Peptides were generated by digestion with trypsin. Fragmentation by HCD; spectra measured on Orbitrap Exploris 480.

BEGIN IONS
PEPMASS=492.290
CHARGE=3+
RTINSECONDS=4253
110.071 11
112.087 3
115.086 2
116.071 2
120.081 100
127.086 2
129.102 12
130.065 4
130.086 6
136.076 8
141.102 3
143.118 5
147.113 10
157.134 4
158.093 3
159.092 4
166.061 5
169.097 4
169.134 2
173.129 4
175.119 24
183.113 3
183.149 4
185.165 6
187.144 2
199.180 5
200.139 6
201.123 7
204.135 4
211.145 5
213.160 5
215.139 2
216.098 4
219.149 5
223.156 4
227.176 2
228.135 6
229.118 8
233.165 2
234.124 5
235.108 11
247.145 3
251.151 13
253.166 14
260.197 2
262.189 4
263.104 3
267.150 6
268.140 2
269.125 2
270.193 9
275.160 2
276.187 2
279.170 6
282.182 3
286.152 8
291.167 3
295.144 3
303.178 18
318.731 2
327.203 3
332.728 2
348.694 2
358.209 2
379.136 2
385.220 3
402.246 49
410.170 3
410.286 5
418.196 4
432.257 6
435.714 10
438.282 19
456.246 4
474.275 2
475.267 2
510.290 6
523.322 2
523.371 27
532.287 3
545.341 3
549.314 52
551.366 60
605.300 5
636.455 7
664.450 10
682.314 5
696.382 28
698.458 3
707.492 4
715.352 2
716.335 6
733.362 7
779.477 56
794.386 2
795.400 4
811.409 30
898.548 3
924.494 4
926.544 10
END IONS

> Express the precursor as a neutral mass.
First m/z − 1.00728, then × 3: 1473.848 Da.

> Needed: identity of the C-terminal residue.
Arginine [R].

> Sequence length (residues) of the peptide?
The peptide has 12 residues.

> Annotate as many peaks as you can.
112.087,imm. R-17
120.081,imm. F
127.086,b2-17^2
141.102,int PA-28
158.093,y1-17
169.097,int PA
175.119,y1
199.180,int LL-28
201.123,int LD-28
219.149,int FV-28
227.176,int LL
229.118,int LD
235.108,int DF-28
247.145,int FV
253.166,b2-17
263.104,int DF
267.150,int FF-28
270.193,b2
275.160,y4^2
276.187,b5^2
282.182,int PAL
286.152,y2-17
295.144,int FF
303.178,y2
332.728,b6^2
348.694,y5^2
385.220,y3-17
402.246,y3
410.170,int DFF
410.286,a4
438.282,b4
510.290,y8-18^2
523.371,a5
532.287,y4-17
549.314,y4
551.366,b5
636.455,a6
664.450,b6
696.382,y5
779.477,b7
794.386,y6-17
811.409,y6
898.548,a8
924.494,y7
926.544,b8

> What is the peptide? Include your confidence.
  IRPALLDFFVQR, probability 99%
Probably mixed in: NLVEIILSNNGYK, charge 3, m/z 492.94; its peaks: y1 147.113, b2 228.135, b3 327.203, b4 456.246, y6 682.314, y7 795.400